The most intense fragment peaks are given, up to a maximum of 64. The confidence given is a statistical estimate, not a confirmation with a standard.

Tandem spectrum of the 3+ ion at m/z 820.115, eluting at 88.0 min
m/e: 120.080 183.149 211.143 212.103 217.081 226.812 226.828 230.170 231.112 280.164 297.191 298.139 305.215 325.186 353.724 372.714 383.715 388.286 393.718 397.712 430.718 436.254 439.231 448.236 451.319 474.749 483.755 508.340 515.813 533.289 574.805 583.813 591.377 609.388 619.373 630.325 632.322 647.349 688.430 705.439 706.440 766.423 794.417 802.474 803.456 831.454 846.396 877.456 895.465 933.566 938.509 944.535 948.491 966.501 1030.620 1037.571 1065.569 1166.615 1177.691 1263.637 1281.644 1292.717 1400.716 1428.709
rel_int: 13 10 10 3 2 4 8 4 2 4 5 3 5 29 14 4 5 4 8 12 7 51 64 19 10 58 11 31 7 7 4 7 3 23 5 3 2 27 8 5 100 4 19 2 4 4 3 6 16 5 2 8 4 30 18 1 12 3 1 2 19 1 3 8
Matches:
1. (tmtpro)-MPNFTAVTDFPLNPTGK(tmtpro) - 0.99
Formula: C100[13C]14H178N22[15N]4O31S; Calculated monoisotopic mass: 2457.3223 Da; Backbone bonds with an ion: 14 of 16; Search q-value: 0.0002; From protein: EF-hand domain-containing protein (Bd2723, Q6MJP7); Protein positions: 229-245; Species: Bdellovibrio bacteriovorus; Measured neutral mass: 2457.323 Da; Order not shown by the fragments: P2-N3, L12-N13
Ion assignments: immonium F = 120.080 | int PL-CO = 183.149 | int PL = 211.143 | int PN = 212.103 | int TD = 217.081 | whole tag = 305.215 | int PLN = 325.186 | y4^2 = 353.724 | b1 = 436.254 | y1 = 451.319 | y2 = 508.340 | y7^2 = 515.813 | y3-H2O = 591.377 | y3 = 609.388 | b3-NH3 = 630.325 | b3 = 647.349 | y4-H2O = 688.430 | y4 = 706.440 | a4 = 766.423 | b4 = 794.417 | y5-H2O = 802.474 | y5-NH3 = 803.456 | b5-H2O = 877.456 | b5 = 895.465 | y6 = 933.566 | a6 = 938.509 | b6-H2O = 948.491 | b6 = 966.501 | y7 = 1030.620 | a7 = 1037.571 | b7 = 1065.569 | b8 = 1166.615 | y8 = 1177.691 | b9-H2O = 1263.637 | b9 = 1281.644 | y9 = 1292.717 | a10 = 1400.716 | b10 = 1428.709

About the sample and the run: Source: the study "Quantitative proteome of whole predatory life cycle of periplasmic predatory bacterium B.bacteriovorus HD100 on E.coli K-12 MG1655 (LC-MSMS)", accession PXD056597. Source organism: Bdellovibrio bacteriovorus HD100. Experimental condition: strain: HD100 and K-12 MG1655; material: cell pellet; genotype: wild type; medium: Ca/HEPES buffer. Digestion: trypsin. Data were collected on Orbitrap Fusion Lumos.